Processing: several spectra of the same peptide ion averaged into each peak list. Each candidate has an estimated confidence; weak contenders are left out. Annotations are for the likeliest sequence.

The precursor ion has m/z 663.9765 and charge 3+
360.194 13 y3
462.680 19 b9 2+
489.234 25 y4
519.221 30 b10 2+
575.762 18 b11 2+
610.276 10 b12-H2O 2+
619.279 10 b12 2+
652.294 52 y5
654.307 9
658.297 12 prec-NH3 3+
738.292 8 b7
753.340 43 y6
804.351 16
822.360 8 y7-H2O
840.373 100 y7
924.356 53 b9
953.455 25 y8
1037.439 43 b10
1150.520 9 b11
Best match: TPDSHEAGELLSTYEGQR
Conf.: 0.90
Formula: C83H128N24O33
Share of listed intensity explained: 95%
Backbone bonds with an ion: 8 of 17

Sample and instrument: The material is from Zea mays. Fragmentation type: CID.